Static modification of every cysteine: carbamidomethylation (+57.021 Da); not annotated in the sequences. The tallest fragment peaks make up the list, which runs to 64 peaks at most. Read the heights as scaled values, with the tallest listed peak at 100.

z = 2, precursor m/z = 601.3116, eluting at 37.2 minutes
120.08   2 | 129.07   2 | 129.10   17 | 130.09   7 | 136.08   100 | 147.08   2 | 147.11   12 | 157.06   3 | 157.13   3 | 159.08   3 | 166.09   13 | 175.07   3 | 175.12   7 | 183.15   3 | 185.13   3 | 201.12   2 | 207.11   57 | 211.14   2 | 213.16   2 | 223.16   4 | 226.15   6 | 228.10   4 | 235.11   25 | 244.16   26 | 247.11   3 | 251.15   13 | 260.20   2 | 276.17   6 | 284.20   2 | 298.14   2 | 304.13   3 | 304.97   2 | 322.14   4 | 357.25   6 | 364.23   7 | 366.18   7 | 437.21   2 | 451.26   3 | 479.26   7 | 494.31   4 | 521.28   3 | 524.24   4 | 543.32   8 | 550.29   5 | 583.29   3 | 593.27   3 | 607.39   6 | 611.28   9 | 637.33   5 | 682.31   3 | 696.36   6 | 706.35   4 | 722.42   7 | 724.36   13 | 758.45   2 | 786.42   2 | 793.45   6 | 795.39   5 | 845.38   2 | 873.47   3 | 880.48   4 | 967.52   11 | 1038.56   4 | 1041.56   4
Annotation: 175.12 y1 +R, 880.48 y7, 967.52 y8 +S, 1038.56 y9 +A, 235.11 b2 +YA, 322.14 b3 +S, 304.13 b3-H2O, 207.11 a2, 159.08 internal AS, 201.12 internal SI, 136.08 immonium Y
Top hit: YASINAHRNR (65%) / something else (35%)

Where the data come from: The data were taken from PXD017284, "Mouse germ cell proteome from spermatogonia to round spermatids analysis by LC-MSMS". Material from Mus musculus was analysed. Recorded for this sample: material: male germ cells; fraction: fraction 2. Protease: trypsin. Run on Q Exactive HF, fragmented with HCD.